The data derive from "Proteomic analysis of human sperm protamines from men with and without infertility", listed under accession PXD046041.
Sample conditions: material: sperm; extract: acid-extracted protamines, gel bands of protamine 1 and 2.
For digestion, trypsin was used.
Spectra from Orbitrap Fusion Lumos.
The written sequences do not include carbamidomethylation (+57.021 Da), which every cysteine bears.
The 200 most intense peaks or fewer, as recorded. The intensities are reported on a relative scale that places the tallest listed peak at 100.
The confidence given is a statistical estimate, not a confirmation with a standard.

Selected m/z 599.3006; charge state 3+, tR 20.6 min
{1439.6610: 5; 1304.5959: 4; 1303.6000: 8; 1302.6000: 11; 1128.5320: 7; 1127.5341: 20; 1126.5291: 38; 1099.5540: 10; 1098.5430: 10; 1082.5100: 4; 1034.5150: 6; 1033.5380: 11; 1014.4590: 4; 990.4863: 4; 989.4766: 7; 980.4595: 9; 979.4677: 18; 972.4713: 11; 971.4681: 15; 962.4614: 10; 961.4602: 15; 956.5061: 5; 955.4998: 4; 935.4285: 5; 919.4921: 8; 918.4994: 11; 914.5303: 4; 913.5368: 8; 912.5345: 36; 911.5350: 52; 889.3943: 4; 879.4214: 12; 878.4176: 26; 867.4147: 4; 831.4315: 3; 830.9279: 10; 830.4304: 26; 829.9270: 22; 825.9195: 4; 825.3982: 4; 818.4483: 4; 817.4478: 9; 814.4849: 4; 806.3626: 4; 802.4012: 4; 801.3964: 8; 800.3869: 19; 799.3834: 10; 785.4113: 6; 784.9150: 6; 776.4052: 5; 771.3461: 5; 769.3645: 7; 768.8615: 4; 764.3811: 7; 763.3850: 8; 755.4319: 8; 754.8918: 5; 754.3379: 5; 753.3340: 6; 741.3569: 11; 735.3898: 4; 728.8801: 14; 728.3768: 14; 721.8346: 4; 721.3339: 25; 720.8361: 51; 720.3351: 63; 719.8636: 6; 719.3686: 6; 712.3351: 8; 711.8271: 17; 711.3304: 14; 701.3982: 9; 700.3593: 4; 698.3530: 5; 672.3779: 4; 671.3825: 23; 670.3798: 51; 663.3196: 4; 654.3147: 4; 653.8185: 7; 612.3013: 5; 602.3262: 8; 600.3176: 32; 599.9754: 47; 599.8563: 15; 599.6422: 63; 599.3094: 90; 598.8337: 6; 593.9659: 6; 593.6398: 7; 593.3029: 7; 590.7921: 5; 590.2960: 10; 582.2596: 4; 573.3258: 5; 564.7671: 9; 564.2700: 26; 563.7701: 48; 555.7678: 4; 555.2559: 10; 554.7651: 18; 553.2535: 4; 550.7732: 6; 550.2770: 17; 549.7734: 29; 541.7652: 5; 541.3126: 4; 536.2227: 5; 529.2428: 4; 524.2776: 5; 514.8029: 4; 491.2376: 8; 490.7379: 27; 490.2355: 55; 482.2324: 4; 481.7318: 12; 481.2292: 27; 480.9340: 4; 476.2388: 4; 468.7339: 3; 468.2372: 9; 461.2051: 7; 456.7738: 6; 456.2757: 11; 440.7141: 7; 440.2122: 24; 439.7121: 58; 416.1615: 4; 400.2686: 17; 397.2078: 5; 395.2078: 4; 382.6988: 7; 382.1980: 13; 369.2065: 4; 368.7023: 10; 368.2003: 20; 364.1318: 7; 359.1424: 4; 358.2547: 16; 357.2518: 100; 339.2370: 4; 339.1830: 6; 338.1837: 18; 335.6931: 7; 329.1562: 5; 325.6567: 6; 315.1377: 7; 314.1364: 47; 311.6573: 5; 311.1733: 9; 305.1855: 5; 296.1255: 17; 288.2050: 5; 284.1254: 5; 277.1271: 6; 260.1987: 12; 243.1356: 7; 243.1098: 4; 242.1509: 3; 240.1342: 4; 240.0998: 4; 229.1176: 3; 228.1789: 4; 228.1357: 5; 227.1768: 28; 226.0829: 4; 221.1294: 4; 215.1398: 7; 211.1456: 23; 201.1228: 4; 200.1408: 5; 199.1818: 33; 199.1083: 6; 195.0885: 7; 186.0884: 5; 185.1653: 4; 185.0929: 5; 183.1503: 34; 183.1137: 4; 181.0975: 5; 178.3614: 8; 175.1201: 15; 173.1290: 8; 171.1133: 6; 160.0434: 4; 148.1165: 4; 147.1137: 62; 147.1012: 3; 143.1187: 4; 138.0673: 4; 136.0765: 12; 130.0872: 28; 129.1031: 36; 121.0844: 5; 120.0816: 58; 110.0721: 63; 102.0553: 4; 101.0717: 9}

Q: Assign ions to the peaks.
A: immonium H at 110.0721, immonium F at 120.0816, immonium F M+1 at 121.0844, y1-H2O+ at 129.1031, y1-NH3+ at 130.0872, y1+ at 147.1137, y1+ M+1 at 148.1165, int(PT-CO) at 171.1133, int(PT-H2O) at 181.0975, int(PI-CO) at 183.1503, int(SP) at 185.0929, b2+ at 195.0885, int(PT) at 199.1083, int(ID-CO) at 201.1228, int(PI) at 211.1456, int(ID) at 229.1176, y2+ at 260.1987, b5++ at 277.1271, int(PTD-H2O) at 296.1255, int(PTD) at 314.1364, int(PTD) M+1 at 315.1377, b6++ at 325.6567, int(GDR) at 329.1562, y6++ at 335.6931, y3+ at 357.2518, y3+ M+1 at 358.2547, b7++ at 382.1980, b7++ M+1 at 382.6988, b8++ at 439.7121, b8++ M+1 at 440.2122, b8++ M+2 at 440.7141, int(DTFP) at 461.2051, b9-H2O++ at 481.2292, b9-H2O++ M+1 at 481.7318, b9-H2O++ M+2 at 482.2324, b9++ at 490.2355, b9++ M+1 at 490.7379, b9++ M+2 at 491.2376, int(PTDPI) at 524.2776, b5-NH3+ at 536.2227, b5+ at 553.2535, b10-H2O++ at 554.7651, b10-NH3++ at 555.2559, b10++ at 563.7701, b10++ M+1 at 564.2700, b10++ M+2 at 564.7671, y5+ at 573.3258, precursor-H2O+++ at 593.3029, precursor-H2O+++ M+1 at 593.6398, precursor+++ at 599.3094, precursor+++ M+1 at 599.6422, precursor+++ M+2 at 599.9754, b11++ at 612.3013, b12-H2O++ at 653.8185, b12-H2O++ M+1 at 654.3147, y6+ at 670.3798, y6+ M+1 at 671.3825, b13-H2O++ at 711.3304, b13-NH3++ at 711.8271, b13-NH3++ M+1 at 712.3351, b13++ at 720.3351, b13++ M+1 at 720.8361, b13++ M+2 at 721.3339, b13++ M+3 at 721.8346, y13-NH3++ at 735.3898, b7+ at 763.3850, b14++ at 768.8615, y7+ at 817.4478, y7+ M+1 at 818.4483, b15++ at 825.3982, y15++ at 829.9270, y15++ M+1 at 830.4304, y15++ M+2 at 830.9279, y15++ M+3 at 831.4315, b8+ at 878.4176, b8+ M+1 at 879.4214, y8+ at 918.4994, b9-H2O+ at 961.4602, b9-H2O+ M+1 at 962.4614, b9+ at 979.4677, a10+ at 1098.5430, a10+ M+1 at 1099.5540, b10+ at 1126.5291, b10+ M+1 at 1127.5341, b10+ M+2 at 1128.5320, b13+ at 1439.6610

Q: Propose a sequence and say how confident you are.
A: HGDRSPIDTFPTDPIK
Certainty: probable, 90%

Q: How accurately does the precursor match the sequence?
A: Error -5.6 ppm vs. calculated m/z 599.3040.

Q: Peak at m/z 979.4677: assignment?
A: Peak at m/z 979.4677, assigned b9+: the first 9 residues (HGDRSPIDT), charge 1+.

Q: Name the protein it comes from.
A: Prostatic acid phosphatase (ACP3, P15309), residues 44 to 59.